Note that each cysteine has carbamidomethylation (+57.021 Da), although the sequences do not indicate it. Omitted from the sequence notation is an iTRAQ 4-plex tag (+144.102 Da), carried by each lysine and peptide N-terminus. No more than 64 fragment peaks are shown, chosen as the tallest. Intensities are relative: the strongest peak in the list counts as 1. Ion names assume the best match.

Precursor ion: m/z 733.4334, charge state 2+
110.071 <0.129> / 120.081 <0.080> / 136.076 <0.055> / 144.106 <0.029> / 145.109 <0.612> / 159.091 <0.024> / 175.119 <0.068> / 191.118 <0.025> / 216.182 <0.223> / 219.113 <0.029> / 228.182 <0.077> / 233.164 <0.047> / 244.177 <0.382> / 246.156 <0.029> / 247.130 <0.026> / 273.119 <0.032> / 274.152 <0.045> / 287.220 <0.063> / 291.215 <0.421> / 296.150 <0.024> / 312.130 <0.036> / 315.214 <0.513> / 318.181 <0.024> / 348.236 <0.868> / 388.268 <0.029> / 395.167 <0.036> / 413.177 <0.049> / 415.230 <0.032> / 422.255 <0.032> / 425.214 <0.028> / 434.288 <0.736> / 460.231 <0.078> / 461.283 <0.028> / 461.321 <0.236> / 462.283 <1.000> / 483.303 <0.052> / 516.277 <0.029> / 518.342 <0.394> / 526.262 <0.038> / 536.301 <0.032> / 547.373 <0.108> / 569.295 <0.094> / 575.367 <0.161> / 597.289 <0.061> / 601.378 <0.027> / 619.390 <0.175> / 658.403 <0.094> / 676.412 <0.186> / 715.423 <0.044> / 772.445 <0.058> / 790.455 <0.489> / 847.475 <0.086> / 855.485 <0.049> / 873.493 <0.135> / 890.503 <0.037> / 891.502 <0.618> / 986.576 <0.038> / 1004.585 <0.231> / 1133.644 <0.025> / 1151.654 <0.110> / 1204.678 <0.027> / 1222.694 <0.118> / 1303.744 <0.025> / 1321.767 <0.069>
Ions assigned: [(291.215, "y1 +K"), (348.236, "y2 +G"), (461.321, "y3 +L"), (518.342, "y4 +G"), (619.390, "y5 +T"), (891.502, "y9"), (1004.585, "y10 +I"), (1151.654, "y11 +F"), (1222.694, "y12 +A"), (244.177, "b1 +V"), (315.214, "b2 +A"), (462.283, "b3 +F"), (575.367, "b4 +I"), (676.412, "b5 +T"), (790.455, "b7 +GG"), (847.475, "b8 +G"), (601.378, "y5-18"), (873.493, "y9-18"), (986.576, "y10-18"), (1133.644, "y11-18"), (1204.678, "y12-18"), (658.403, "b5-18"), (715.423, "b6-18"), (772.445, "b7-18"), (216.182, "a1"), (287.220, "a2"), (434.288, "a3"), (547.373, "a4"), (191.118, "internal-AF-28"), (219.113, "internal-AF"), (273.119, "internal-TGGG"), (120.081, "Imm-F"), (145.109, "cleaved tag")]
Possible peptides:
1. VAFITGGGTGLGK: near certain
Modifications: only the fixed ones
Molecular formula: C61[13C]6H112N16[15N]2O18
Theoretical neutral mass: 1464.8544 Da
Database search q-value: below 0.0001
From protein: 2,4-dienoyl-CoA reductase [(3E)-enoyl-CoA-producing], mitochondrial (Decr1, Q9CQ62)
Residues: 61-73
Organism: Mus musculus
Observed mass: 1464.852 Da

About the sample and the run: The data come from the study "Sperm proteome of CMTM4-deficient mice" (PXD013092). The sample was sourced from Mus musculus. Conditions of this sample: material: sperm; itraq mix: Cmtm4 knockout and wild type. Digestion of the proteins employed trypsin. Acquisition instrument: Q Exactive.